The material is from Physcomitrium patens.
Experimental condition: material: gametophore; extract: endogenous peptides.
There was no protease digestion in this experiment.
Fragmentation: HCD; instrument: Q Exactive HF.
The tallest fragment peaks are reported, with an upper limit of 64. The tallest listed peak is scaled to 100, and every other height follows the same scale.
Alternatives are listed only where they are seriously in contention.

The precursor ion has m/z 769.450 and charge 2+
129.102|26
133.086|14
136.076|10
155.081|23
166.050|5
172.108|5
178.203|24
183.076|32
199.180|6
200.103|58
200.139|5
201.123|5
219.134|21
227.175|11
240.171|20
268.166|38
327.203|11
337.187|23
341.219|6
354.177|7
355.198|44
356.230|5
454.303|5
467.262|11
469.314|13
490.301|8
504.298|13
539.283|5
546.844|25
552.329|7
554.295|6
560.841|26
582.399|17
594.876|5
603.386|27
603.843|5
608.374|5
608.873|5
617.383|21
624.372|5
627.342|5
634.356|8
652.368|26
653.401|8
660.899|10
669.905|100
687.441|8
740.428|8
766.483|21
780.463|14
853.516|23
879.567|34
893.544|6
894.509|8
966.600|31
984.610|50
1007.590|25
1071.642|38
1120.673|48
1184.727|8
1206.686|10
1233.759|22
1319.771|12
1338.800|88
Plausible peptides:
1) AQPGISPSLKNLLLS: 99%
Calculated mass: 1536.8875 Da
Explained intensity: 55%
Bonds covered: 7 of 14
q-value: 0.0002
Protein match: Uncharacterized protein (LOC112282547, A9TK82)
Peak annotations: y2 (219.134), y6 (687.441), y9 (984.610), y10 (1071.642), y11 (1184.727), y13 (1338.800), y13++ (669.905), b2 (200.103), b4 (354.177), b5 (467.262), b6 (554.295), b12 (1206.686), b12++ (603.843), b13 (1319.771), y2-H2O (201.123), y9-H2O (966.600), y13-H2O++ (660.899), b2-NH3 (183.076), a2 (172.108), PG internal (155.081), LL-CO internal (199.180), LL internal (227.175), PGI internal (268.166), NLL internal (341.219), PGIS internal (355.198), LKN internal (356.230), NLLL internal (454.303), LKNL internal (469.314), PGISPS internal (539.283), PSLKNL internal (653.401)